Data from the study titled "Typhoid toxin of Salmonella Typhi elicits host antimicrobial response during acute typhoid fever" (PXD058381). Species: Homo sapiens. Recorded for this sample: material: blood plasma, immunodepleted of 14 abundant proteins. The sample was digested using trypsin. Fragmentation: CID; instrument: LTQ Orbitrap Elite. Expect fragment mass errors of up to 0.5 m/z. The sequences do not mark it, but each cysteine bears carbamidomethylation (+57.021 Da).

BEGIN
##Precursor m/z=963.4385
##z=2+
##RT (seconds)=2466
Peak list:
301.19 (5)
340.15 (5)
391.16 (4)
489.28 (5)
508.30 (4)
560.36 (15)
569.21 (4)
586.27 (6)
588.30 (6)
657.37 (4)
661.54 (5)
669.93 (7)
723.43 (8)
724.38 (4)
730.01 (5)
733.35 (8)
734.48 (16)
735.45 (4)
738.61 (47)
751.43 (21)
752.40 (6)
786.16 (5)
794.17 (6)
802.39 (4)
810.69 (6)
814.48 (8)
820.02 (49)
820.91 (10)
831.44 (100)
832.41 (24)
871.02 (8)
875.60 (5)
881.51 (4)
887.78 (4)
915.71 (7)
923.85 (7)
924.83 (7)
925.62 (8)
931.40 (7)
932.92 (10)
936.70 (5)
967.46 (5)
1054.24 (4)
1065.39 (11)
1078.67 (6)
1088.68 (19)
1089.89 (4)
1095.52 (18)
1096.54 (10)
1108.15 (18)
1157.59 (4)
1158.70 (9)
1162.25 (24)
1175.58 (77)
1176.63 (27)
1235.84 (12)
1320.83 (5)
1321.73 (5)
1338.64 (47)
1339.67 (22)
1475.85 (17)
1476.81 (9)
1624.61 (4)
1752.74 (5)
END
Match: WTYHYSEKPMNWQR, 99%
PTMs: none | Elemental formula: C89H120N24O23S | Calculated mass: 1924.8679 Da | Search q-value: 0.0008 | Protein's organism: Homo sapiens | Observed mass: 1924.862 Da | Residues whose order the peaks leave open: W1-T2, M10-N11, W12-R14
Annotation: {"489.28": "y3+", "560.36": "a4+", "586.27": "y4-NH3+", "588.30": "b4+", "669.93": "y10++", "723.43": "a5+", "733.35": "b5-H2O+", "734.48": "y5+", "735.45": "y5+ M+1", "738.61": "y11++", "751.43": "b5+", "752.40": "b5+ M+1", "814.48": "y6-NH3+", "820.02": "y12++", "831.44": "y6+", "832.41": "y6+ M+1", "967.46": "b7+", "1078.67": "b8-NH3+", "1088.68": "y8+", "1095.52": "b8+", "1096.54": "b8+ M+1", "1157.59": "y9-H2O+", "1158.70": "y9-NH3+", "1175.58": "y9+", "1176.63": "y9+ M+1", "1320.83": "y10-H2O+", "1321.73": "y10-NH3+", "1338.64": "y10+", "1339.67": "y10+ M+1", "1475.85": "y11+", "1476.81": "y11+ M+1"}